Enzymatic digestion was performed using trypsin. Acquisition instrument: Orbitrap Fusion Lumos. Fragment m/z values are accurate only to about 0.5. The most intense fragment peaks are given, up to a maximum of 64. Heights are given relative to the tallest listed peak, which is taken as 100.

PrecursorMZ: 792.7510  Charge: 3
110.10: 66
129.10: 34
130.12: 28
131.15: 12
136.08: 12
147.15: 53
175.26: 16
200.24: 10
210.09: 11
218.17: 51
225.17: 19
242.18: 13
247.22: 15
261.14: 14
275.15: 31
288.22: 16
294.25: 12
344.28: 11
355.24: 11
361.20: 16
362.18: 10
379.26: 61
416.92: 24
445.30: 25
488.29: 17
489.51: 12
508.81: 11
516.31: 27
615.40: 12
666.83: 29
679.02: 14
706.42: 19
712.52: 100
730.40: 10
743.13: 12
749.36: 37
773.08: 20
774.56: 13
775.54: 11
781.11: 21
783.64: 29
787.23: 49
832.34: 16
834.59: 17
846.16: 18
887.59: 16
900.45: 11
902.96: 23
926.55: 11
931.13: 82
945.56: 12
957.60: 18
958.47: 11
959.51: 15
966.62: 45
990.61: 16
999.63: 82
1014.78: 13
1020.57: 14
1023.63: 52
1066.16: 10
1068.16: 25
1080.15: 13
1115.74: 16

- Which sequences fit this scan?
  IQHHSNDIAALRPYLSDNLAK [firm]

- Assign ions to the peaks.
  y1 at 147.15, y2 at 218.17, y4 at 445.30, y9 at 1020.57, y14++ at 773.08, y16++ at 887.59, y17++ at 931.13, y18++ at 999.63, y19++ at 1068.16, y19+++ at 712.52, b2 at 242.18, b3 at 379.26, b4 at 516.31, b7 at 832.34, b7++ at 416.92, b8 at 945.56, b9++ at 508.81, b12++ at 679.02, b17++ at 966.62, b18++ at 1023.63, b19++ at 1080.15, b20++ at 1115.74, y1-H2O at 129.10, b2-NH3 at 225.17, b3-H2O at 361.20, b17-H2O++ at 957.60, a4 at 488.29, immonium H at 110.10, immonium Y at 136.08

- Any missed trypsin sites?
  None.